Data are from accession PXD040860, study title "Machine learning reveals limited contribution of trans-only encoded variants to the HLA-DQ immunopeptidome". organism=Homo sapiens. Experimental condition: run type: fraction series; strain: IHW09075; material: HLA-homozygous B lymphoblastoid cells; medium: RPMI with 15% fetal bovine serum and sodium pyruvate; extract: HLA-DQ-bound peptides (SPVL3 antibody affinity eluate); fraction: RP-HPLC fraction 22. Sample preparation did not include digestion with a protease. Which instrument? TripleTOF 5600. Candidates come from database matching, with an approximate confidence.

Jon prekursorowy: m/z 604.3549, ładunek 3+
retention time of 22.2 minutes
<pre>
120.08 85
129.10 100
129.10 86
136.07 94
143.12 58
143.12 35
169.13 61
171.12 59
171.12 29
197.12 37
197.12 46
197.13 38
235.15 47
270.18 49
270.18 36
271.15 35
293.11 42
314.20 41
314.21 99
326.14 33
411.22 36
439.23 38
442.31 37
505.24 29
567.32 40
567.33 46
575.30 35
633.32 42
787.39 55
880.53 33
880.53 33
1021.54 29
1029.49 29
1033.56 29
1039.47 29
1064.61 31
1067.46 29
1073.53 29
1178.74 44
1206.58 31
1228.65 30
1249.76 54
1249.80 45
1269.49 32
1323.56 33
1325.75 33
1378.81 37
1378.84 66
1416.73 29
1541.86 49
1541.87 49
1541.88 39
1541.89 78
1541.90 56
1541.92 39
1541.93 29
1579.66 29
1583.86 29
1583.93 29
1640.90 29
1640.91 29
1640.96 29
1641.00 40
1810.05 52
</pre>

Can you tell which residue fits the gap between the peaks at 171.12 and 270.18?
The gap is 99.06, which matches valine (V), residue mass 99.07.

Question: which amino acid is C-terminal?
Valine, i.e. V.

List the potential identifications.
GLVYEAGLKPNNLKPVV [firm, 99%]

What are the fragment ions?
* 314.21 = y3 +PVV
* 442.31 = y4 +K
* 880.53 = y8
* 1178.74 = y11 +GLK
* 1249.76 = y12 +A
* 1378.81 = y13 +E
* 1541.87 = y14 +Y
* 1640.96 = y15 +V
* 171.12 = b2 +GL
* 270.18 = b3 +V
* 633.32 = b6 +YEA
* 143.12 = a2
* 326.14 = PNN internal
* 439.23 = PNNL internal
* 567.33 = PNNLK internal
* 136.07 = Y immonium

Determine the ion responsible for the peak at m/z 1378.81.
Ion y13 is the peak at m/z 1378.81: the last 13 residues (EAGLKPNNLKPVV), charge 1+.

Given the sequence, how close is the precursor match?
Calculated m/z: 604.3524; error: +4.2 ppm.

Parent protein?
Serotransferrin (TF, Q29443, Bos taurus), residues 83 to 99.